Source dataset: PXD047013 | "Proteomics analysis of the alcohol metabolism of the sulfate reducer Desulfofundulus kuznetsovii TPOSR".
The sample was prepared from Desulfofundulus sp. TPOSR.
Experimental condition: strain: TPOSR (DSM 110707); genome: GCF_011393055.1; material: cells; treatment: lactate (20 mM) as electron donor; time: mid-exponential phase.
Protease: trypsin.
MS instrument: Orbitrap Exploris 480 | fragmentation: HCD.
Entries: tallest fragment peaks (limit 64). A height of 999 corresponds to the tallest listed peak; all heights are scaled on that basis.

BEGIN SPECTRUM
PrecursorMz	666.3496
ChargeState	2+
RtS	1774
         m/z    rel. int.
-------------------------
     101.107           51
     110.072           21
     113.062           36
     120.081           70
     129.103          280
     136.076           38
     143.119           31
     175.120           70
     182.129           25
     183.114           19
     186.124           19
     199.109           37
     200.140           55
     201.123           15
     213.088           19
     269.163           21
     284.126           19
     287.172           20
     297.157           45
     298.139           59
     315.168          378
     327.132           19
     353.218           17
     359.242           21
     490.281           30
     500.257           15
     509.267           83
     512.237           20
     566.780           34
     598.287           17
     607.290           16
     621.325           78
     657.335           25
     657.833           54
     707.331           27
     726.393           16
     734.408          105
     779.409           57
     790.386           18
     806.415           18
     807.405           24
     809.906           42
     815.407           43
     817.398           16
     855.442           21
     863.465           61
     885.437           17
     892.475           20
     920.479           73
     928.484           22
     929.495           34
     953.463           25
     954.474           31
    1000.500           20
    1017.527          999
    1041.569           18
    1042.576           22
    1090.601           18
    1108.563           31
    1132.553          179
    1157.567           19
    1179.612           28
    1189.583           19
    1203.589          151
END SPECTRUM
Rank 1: KADPGELMMALR
P(correct): 0.99
Matched intensity: 68% | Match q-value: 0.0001 | Protein match: Quinone-modifying oxidoreductase subunit QmoC (SAMN02745219_03062, A0A1M6L5C9) | Neutral mass: 1330.685 Da
Peak assignments: y9 1017.527, b3 315.168, y10 1132.553, y11 1203.589, y6 734.408, y9(2+) 509.267, y5 621.325, y8 920.479, y1 175.120, b3-17 298.139, b2 200.140, p-17(2+) 657.833, a1 101.107, b3-18 297.157, y10(2+) 566.780, y4 490.281, b2-18 182.129, p-18(2+) 657.335, y3 359.242, a3 287.172, y9-17 1000.500, b11 1157.567, internal DP 213.088, b2-17 183.114, internal ADP 284.126, b6 598.287, y9-18(2+) 500.257
Apparently also in the isolation window: RTTQNVDILFVTSDASAR [z=3] - y7 707.331, b7 815.407, b8 928.484, b9 1041.569